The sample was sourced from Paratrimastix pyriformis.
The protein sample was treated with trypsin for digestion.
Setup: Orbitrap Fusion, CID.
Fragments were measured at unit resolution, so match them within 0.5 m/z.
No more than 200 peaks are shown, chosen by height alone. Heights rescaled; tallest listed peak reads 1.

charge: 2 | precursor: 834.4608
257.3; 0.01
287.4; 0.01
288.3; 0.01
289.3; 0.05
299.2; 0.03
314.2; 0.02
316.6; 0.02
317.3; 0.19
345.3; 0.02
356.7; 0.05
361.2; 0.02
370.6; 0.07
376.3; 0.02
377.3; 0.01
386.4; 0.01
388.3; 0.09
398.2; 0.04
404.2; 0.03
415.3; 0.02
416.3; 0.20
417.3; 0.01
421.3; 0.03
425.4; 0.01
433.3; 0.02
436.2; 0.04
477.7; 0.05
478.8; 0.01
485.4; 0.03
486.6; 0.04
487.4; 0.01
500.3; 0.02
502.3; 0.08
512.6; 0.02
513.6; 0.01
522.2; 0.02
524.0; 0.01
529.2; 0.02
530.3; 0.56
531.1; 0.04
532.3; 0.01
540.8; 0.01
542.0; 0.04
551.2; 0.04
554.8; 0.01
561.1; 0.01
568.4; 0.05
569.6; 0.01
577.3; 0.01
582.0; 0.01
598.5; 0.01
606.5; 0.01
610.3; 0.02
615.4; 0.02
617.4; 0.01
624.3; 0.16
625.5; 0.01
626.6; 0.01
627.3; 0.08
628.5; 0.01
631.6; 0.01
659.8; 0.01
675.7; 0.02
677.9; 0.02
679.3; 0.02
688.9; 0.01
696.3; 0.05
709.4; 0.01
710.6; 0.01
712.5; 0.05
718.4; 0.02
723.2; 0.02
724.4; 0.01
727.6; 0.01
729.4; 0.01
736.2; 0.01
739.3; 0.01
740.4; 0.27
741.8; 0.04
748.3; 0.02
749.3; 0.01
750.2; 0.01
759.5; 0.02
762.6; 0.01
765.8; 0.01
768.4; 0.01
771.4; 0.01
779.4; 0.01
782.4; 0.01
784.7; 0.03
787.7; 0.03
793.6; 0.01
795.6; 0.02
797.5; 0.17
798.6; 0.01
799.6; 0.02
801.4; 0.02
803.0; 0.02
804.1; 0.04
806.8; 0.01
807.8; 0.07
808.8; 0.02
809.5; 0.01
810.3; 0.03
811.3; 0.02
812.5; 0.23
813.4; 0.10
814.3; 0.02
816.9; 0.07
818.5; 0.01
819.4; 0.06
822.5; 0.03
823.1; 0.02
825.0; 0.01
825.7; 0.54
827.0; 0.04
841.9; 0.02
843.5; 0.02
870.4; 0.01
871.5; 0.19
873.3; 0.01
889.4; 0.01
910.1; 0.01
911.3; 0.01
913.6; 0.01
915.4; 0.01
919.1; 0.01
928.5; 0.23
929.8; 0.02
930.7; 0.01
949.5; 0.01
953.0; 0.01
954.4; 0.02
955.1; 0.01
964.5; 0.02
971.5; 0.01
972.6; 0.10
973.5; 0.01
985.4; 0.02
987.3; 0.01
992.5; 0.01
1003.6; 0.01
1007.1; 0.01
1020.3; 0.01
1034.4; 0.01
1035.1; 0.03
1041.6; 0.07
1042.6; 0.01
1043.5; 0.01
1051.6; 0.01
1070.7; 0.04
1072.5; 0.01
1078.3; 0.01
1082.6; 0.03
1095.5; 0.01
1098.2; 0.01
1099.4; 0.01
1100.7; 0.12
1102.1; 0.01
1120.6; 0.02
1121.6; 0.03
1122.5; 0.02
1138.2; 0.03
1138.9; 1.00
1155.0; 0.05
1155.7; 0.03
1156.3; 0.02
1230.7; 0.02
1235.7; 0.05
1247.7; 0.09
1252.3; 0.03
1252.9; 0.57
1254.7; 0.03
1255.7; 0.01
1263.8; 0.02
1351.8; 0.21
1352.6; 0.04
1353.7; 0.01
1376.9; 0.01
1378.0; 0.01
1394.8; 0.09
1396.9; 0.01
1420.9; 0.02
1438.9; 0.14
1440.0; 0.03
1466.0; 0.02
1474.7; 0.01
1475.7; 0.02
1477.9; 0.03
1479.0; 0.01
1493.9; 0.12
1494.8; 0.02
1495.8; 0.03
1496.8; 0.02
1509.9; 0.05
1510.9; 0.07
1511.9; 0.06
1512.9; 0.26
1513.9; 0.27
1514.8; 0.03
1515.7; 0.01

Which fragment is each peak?
421.3 -> y3+ | 568.4 -> y4+ | 696.3 -> y5+ | 797.5 -> y6+ | 928.5 -> y7+ | 1041.6 -> y8+ | 1138.9 -> y9+ | 1252.9 -> y10+ | 1351.8 -> y11+ | 317.3 -> b1+ | 416.3 -> b2+ | 530.3 -> b3+ | 740.4 -> b5+ | 871.5 -> b6+ | 972.6 -> b7+ | 1100.7 -> b8+ | 1247.7 -> b9+ | 1394.8 -> b10+ | 1493.9 -> b11+ | 404.2 -> y3-NH3+ | 679.3 -> y5-NH3+ | 1121.6 -> y9-NH3+ | 1235.7 -> y10-NH3+ | 398.2 -> b2-H2O+ | 610.3 -> b4-NH3+ | 1082.6 -> b8-H2O+ | 289.3 -> a1+ | 388.3 -> a2+ | 502.3 -> a3+ | 712.5 -> a5+ | 843.5 -> a6+ | 825.7 -> parent-H2O++ | 417.3 -> b2+ isotope | 531.1 -> b3+ isotope | 798.6 -> y6+ isotope | 973.5 -> b7+ isotope | 1042.6 -> y8+ isotope | 1122.5 -> y9-NH3+ isotope | 1494.8 -> b11+ isotope

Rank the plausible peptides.
1. [+229.1629]-SVNPIMTQFFVR (0.99)

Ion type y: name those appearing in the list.
y3, y4, y5, y6, y7, y8, y9, y10 and y11.

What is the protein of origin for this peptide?
Ribosome production factor 1 (PAPYR_6219, A0ABQ8UI52), residues 1291 to 1302.

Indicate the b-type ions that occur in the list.
b1, b2, b3, b5, b6, b7, b8, b9, b10 and b11.

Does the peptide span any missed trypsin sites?
The peptide contains none.